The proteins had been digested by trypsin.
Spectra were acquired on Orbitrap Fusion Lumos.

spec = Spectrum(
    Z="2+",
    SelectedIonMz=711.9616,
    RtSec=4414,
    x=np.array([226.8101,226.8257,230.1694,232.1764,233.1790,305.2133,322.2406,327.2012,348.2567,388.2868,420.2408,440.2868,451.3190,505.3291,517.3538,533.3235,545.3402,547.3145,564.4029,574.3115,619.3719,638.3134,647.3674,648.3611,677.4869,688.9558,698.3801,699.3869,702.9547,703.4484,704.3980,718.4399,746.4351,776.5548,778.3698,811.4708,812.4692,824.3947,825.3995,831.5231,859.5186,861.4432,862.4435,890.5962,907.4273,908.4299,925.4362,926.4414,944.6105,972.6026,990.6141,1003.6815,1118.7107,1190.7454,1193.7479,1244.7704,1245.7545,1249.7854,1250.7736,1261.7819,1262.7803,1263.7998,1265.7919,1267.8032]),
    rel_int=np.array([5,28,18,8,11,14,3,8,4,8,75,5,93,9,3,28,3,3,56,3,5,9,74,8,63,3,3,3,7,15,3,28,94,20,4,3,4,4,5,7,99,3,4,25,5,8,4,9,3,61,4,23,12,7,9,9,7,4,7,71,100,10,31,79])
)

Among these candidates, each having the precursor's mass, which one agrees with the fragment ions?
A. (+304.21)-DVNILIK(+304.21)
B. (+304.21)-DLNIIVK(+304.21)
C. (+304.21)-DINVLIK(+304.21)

(+304.21)-DINVLIK(+304.21), option C. Matches among the b and y ions: 8 for A, 8 for B and 12 for C.

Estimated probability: 95%
Assignments: 859.5186: b5, 746.4351: b4, 451.3190: y1, 420.2408: b1, 647.3674: b3, 677.4869: y3, 972.6026: b6, 564.4029: y2, 533.3235: b2, 718.4399: a4, 890.5962: y5, 1003.6815: y6, 776.5548: y4, 703.4484: prec-NH3++, 305.2133: cleaved tag, 505.3291: a2, 327.2012: INV internal, 831.5231: a5, 702.9547: prec-H2O++, 440.2868: INVL internal, 619.3719: a3, 944.6105: a6